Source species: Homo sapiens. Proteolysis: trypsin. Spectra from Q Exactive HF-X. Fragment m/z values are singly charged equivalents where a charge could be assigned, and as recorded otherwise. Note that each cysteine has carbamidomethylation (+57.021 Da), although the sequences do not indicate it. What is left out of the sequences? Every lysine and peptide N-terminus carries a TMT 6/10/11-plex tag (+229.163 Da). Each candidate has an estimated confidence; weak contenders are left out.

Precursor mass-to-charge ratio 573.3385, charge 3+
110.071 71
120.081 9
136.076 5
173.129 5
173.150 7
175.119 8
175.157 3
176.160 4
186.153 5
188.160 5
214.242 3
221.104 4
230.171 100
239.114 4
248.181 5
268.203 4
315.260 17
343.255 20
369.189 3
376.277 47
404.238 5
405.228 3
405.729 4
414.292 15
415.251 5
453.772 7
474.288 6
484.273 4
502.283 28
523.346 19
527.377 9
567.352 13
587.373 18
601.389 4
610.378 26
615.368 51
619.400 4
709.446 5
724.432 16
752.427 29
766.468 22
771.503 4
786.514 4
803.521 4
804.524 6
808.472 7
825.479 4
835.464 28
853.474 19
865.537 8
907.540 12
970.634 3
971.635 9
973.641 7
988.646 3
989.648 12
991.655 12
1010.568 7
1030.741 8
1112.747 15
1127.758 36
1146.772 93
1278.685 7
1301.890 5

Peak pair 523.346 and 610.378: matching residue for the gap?
They sit 87.032 apart, and that matches serine (S) (residue mass 87.032).

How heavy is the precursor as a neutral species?
1716.994 Da, which is the difference m/z − 1.00728 multiplied by 3.

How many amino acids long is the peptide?
12 residues.

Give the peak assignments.
110.07 → imm. H
120.08 → imm. F
221.10 → int. HT-18
230.17 → cleaved tag
239.11 → int. HT
376.28 → y1
415.25 → b2
474.29 → a3
484.27 → b3-18
502.28 → b3
523.35 → y2
587.37 → a4
610.38 → y3
615.37 → b4
709.45 → y4
724.43 → a5
752.43 → b5
766.47 → y5
825.48 → a6
835.46 → b6-18
853.47 → b6
865.54 → y6

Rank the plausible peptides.
GQSLHTVGVSFK (0.99)

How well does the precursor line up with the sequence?
Theoretical m/z 573.3382; mass error +0.5 ppm.